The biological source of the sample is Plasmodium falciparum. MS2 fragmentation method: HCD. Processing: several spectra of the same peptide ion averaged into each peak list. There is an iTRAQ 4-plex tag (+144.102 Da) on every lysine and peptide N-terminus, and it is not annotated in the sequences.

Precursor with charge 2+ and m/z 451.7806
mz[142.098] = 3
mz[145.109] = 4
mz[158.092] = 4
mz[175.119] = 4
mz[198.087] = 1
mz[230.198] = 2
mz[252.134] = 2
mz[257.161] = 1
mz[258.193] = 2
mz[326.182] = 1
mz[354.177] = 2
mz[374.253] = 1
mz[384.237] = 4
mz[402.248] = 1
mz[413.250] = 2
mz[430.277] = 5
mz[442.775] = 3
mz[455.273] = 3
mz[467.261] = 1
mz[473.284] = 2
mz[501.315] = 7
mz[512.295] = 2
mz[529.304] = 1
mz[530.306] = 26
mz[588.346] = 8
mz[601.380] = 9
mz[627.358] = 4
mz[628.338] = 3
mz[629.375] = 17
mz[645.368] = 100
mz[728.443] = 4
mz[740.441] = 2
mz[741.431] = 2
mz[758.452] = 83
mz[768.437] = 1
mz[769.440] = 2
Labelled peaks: y1 +R (175.12), y4 +GVV (430.28), y5 +A (501.32), y6 +S (588.35), y7 +G (645.37), b1 +I (258.19), b3 +GS (402.25), b4 +A (473.28), b5 +G (530.31), b6 +V (629.38), b7 +V (728.44), y1-NH3 (158.09), y2-NH3 (257.16), y4-NH3 (413.25), y7-H2O (627.36), y7-NH3 (628.34), b3-H2O (384.24), b4-H2O (455.27), b5-H2O (512.30), a1 (230.20), a3 (374.25), a6 (601.38), precursor-H2O^2 (442.78), whole tag (145.11)
Possible sequences:
#1 IGSAGVVR (99%)
Modifications: only the fixed ones | Calculated monoisotopic mass: 901.5467 Da | Share of listed intensity explained: 68%